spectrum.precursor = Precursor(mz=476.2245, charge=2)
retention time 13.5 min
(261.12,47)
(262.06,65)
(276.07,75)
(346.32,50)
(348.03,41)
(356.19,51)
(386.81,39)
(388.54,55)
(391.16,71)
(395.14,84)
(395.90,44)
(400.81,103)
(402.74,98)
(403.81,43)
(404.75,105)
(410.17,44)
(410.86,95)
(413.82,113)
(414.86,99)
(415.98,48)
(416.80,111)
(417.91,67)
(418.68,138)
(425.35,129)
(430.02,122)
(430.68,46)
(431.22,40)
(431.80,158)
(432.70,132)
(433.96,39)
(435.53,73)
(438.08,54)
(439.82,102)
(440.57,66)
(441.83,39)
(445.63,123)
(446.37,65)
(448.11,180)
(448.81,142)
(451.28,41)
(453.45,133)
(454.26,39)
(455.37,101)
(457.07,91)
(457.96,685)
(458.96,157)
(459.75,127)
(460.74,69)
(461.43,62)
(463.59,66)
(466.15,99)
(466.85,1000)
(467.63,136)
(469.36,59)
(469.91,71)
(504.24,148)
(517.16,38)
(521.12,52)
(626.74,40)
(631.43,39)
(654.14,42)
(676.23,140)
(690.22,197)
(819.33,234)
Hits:
1. FKDLGEEN (0.98)
Precursor error: -0.1 ppm
Matched intensity: 30%
Bond coverage: 5 of 7
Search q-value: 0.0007
Neutral mass: 950.434 Da
Termini: one end was not made by the enzyme
Order taken from the database: D3-L4, G5-E6
Fragment assignments: 262.06 [y2] | 276.07 [b2] | 402.74 [y7^2] | 448.11 [y4] | 466.85 [precursor-18^2] | 504.24 [b4] | 676.23 [y6] | 690.22 [b6] | 819.33 [b7]

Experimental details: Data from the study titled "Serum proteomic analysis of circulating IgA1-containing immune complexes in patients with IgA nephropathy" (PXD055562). Taxon: Homo sapiens. The proteins underwent trypsin digestion. Mass spectrometer used: LTQ Orbitrap Velos. Fragments were measured at unit resolution, so match them within 0.5 m/z.